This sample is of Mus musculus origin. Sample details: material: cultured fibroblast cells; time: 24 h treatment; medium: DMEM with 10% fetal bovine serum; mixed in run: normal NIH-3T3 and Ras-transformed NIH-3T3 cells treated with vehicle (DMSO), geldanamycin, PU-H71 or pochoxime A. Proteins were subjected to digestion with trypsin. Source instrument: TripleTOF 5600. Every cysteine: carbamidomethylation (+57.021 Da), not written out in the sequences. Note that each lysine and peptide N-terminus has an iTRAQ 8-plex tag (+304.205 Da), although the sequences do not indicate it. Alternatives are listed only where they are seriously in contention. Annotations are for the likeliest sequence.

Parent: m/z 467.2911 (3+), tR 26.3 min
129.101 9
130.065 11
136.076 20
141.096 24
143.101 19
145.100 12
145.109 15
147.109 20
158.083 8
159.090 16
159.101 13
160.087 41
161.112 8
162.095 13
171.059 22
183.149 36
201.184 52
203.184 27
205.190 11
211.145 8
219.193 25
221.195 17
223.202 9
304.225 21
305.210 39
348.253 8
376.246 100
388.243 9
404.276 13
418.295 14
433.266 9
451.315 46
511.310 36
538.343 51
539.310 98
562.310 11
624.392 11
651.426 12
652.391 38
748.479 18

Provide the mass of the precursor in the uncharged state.
Evaluating 3 × (m/z − 1.00728) gives 1398.851 Da.

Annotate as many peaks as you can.
451.315 is y1 +K, 538.343 is y2 +S, 651.426 is y3 +I, 748.479 is y4 +P, 376.246 is b1 +A, 539.310 is b2 +Y, 652.391 is b3 +I, 348.253 is a1, 511.310 is a2, 624.392 is a3, 136.076 is imm. Y, 305.210 is tag ion

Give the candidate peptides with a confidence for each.
AYIPISK (very high, 99%)

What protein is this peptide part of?
Transmembrane glycoprotein NMB (Gpnmb, Q99P91), residues 219 to 225.

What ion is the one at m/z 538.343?
The m/z 538.343 peak is y2, meaning the last 2 residues (SK), charge 1+.

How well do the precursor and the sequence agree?
The theoretical value, m/z 467.2971, yields a relative error of -12.9 ppm.

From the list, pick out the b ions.
b1, b2 and b3.